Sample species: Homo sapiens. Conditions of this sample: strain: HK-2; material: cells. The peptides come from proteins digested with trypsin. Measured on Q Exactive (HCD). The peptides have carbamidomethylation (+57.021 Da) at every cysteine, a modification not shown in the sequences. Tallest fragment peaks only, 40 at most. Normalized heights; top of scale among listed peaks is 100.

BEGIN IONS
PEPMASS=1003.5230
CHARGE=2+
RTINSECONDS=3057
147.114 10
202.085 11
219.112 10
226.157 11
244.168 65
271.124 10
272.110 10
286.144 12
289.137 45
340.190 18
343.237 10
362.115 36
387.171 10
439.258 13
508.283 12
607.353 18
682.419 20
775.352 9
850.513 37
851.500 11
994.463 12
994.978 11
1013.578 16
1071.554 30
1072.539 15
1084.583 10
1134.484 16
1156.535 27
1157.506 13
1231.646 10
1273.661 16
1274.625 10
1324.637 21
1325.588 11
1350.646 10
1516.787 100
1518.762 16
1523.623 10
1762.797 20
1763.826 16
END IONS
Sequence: SNCKPSTFAYPAPLEVPK (99%)
Molecular formula: C91H140N22O27S | Precursor mass error: +16.7 ppm | Explained intensity: 45% | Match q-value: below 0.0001 | Observed mass: 2005.031 Da | Stretches of unproven order: S1-N2, K4-T7, F8-A9, P11-A12, P13-E15
Peak annotations:
| m/z | ion |
|---|---|
| 147.114 | y1 |
| 202.085 | b2 |
| 226.157 | y2-H2O |
| 244.168 | y2 |
| 286.144 | int(PST) |
| 289.137 | int(CK) |
| 340.190 | int(PLE) |
| 343.237 | y3 |
| 362.115 | b3 |
| 439.258 | int(PLEV) |
| 508.283 | int(PAPLE) |
| 607.353 | int(PAPLEV) |
| 682.419 | y6 |
| 775.352 | b7 |
| 850.513 | y8 |
| 1013.578 | y9 |